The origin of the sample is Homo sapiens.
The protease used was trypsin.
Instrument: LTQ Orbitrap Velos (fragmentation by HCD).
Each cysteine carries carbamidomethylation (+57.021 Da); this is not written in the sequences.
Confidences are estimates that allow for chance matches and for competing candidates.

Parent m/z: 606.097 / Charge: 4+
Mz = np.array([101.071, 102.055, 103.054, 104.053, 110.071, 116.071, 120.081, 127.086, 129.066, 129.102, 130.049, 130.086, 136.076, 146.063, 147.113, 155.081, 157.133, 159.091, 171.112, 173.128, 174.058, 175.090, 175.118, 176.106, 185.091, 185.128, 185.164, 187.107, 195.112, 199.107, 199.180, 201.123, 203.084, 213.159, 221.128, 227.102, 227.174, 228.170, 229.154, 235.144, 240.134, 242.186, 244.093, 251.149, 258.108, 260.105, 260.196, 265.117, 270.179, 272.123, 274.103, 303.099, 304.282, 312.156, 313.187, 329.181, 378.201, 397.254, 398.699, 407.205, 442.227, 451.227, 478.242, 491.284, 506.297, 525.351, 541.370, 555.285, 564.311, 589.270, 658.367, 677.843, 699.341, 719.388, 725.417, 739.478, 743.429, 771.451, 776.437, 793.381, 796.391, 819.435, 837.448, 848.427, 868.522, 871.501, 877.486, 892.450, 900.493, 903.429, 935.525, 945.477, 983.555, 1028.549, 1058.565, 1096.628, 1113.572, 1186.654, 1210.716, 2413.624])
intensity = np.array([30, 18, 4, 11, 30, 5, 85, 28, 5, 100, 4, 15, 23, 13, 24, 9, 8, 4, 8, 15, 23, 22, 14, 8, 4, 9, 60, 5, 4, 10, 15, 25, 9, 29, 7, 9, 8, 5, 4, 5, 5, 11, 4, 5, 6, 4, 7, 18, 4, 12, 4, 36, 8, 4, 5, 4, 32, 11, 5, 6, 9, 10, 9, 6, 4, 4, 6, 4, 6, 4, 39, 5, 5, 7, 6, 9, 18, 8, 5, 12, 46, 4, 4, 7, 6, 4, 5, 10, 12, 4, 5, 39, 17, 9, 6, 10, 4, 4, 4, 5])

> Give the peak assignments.
129.10: y1-H2O
185.16: a2
110.07: immonium H
213.16: b2
147.11: y1
743.43: b7
102.06: immonium E
983.56: y8
130.09: y1-NH3
272.12: GDV internal
242.19: y2-H2O
397.25: y3
1096.63: y9
739.48: y6
260.20: y2
541.37: b5
725.42: b7-H2O
868.52: y7
525.35: y4
1113.57: b11
274.10: TGD internal

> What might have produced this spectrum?
1. VLLKSDSPTGDVLLDETLKHIK | 99%
Another precursor seems to contribute: AMQSLVKIPEIQATMR [z=3] - y1 175.12, b2 203.08, y3 407.21, y4 478.24, y6 719.39, y7 848.43, b8 871.50, y8 945.48, y9 1058.57, y10 1186.65